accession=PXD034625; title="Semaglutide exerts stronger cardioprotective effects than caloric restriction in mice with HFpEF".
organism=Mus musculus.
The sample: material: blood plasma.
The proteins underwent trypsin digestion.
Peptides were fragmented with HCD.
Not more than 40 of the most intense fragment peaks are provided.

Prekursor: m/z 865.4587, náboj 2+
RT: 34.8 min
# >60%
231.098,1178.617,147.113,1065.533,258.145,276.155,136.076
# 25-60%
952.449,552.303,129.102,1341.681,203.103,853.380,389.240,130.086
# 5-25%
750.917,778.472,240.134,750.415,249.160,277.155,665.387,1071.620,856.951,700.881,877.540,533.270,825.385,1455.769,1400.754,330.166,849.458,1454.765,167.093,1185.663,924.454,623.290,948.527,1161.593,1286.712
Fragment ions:
- 129.102: y1-18
- 130.086: y1-17
- 136.076: immonium Y
- 147.113: y1
- 203.103: a2
- 231.098: b2
- 249.160: IY-28 internal
- 258.145: y2-18
- 276.155: y2
- 277.155: IY internal
- 330.166: b3
- 389.240: y3
- 533.270: b9(2+)
- 552.303: y4
- 665.387: y5
- 700.881: y11(2+)
- 750.415: y12(2+)
- 750.917: y12(2+) M+1
- 778.472: y6
- 825.385: a7
- 853.380: b7
- 856.951: precursor-17(2+)
- 877.540: y7
- 924.454: a8
- 952.449: b8
- 1065.533: b9
- 1071.620: y8
- 1161.593: b10-17
- 1178.617: b10
- 1185.663: y9
- 1286.712: y10
- 1341.681: b11
- 1400.754: y11
- 1454.765: b12
- 1455.769: b12 M+1
Suggested sequence: TEVNTNH[Carbamidomethyl]VLIYIEK
Conf.: high
Modifications: carbamidomethylation on H7
Elemental formula: C77H124N20O25
Calculated monoisotopic mass: 1728.9046 Da
Mass error: -1.0 ppm
Explained intensity: 94%
Protein: Pregnancy zone protein (Pzp, Q61838)
Protein positions: 1427-1440
Species: Mus musculus